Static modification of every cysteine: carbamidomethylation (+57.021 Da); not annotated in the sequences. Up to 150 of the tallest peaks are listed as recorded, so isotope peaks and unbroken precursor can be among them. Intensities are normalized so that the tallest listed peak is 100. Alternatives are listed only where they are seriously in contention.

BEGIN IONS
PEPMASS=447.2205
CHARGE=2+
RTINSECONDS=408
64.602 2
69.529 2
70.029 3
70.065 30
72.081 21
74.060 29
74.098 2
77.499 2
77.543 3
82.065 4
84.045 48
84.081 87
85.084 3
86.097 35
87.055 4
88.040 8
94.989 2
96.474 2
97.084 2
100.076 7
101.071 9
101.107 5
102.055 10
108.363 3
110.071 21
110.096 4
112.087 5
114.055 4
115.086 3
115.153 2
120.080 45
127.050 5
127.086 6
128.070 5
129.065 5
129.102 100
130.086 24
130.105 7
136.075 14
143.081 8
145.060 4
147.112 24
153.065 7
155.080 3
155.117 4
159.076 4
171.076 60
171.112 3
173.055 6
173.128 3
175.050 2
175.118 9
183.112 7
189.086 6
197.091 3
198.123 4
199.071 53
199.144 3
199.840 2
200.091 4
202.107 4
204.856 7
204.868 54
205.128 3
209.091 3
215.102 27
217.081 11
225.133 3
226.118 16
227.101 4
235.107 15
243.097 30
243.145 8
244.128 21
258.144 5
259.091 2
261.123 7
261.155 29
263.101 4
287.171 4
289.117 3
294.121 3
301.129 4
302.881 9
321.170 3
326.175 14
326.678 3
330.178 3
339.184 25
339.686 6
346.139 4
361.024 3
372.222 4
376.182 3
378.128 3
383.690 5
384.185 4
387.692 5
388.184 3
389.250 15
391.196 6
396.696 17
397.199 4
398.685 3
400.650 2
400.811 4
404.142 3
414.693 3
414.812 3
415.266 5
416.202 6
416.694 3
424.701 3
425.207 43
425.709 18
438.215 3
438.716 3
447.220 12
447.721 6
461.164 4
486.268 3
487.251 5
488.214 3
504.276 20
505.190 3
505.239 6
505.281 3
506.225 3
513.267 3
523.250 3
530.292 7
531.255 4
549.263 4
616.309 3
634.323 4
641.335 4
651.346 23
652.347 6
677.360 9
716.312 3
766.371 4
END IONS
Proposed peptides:
- (+26)-TDFDKNK | 0.85
Modified residues: an acetaldehyde adduct on the N-terminus
Monoisotopic mass: 892.4290 Da
Error: -2.9 ppm
Cleavages seen: 6 of 6
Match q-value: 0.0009
Taxon: Mus musculus
Order taken from the database: none
Explained peaks:
  147.112 y1
  261.155 y2
  389.250 y3
  504.276 y4
  651.346 y5
  326.175 y5²⁺
  766.371 y6
  383.690 y6²⁺
  128.070 b1
  243.097 b2
  505.190 b4
  129.102 y1-H2O
  130.086 y1-NH3
  243.145 y2-H2O
  244.128 y2-NH3
  372.222 y3-NH3
  486.268 y4-H2O
  487.251 y4-NH3
  634.323 y5-NH3
  100.076 a1
  215.102 a2
  438.215 p-H2O²⁺
  447.220 p²⁺
  378.128 internal DFD
  391.196 internal FDK
  505.239 internal FDKN
  506.225 internal DFDK
  74.060 immonium T
  84.081 immonium K-NH3
  87.055 immonium N
  88.040 immonium D
  101.107 immonium K
  120.080 immonium F
  85.084 immonium K-NH3 13C
  130.105 y1-H2O 13C
  326.678 y5²⁺ 13C
  438.716 p-H2O²⁺ 13C
  447.721 p²⁺ 13C
  505.281 y4 13C
  652.347 y5 13C

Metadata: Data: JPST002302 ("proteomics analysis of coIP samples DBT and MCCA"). Sample organism: Mus musculus. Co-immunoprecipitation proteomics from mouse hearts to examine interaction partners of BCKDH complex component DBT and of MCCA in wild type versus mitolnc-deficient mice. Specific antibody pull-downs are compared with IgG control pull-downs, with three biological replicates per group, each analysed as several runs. Sample details: genotype: wild type; treatment: anti-MCCA antibody pull-down. Cleavage enzyme: trypsin. Tandem mass spectra were obtained on Q Exactive by means of HCD fragmentation.